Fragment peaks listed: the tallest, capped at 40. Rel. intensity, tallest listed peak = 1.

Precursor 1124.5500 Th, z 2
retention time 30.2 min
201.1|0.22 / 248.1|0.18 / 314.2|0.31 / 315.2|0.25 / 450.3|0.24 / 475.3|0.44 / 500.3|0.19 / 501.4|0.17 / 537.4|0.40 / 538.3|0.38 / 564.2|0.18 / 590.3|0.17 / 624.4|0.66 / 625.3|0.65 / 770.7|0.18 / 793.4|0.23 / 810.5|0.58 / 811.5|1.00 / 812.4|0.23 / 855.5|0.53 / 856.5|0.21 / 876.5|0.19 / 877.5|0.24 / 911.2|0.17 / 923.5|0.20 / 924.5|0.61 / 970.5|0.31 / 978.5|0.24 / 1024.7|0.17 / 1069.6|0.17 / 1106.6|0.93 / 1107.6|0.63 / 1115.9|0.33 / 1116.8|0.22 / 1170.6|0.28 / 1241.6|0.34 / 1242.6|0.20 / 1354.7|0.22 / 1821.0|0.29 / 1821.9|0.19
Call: TVAGVSSEYLATVDHQDGKDR (confidence 0.99)
Elemental formula: C94H150N28O36 | Calculated mass: 2247.0768 Da | Bonds covered: 10 of 20 | Residues whose order the peaks leave open: T1-V2, A3-V5, S6-Y9, H15-Q16, G18-R21
Peak identities: 475.3 is y4 | 590.3 is y5 | 855.5 is y7 | 970.5 is y8 | 1069.6 is y9 | 1170.6 is y10 | 1241.6 is y11 | 1354.7 is y12 | 1821.0 is y16 | 911.2 is y16++ | 1024.7 is y19++ | 201.1 is b2 | 876.5 is b9-H2O | 877.5 is b9-NH3 | 1115.9 is prec-H2O++ | 856.5 is y7 isotope | 1242.6 is y11 isotope | 1821.9 is y16 isotope

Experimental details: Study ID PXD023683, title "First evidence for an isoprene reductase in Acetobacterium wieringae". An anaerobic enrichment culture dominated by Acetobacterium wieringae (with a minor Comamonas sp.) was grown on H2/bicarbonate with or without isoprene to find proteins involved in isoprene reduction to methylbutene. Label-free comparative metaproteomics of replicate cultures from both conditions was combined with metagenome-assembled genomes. Sample conditions: organism: enrichment culture (Acetobacterium wieringae and Comamonas sp.); material: cells; medium: H2/bicarbonate minimal medium; treatment: no isoprene; time: 10 days. Proteins were proteolysed with trypsin. Instrument: Orbitrap Fusion Lumos; fragmentation: HCD. MS2 resolution: low (0.5 m/z tolerance).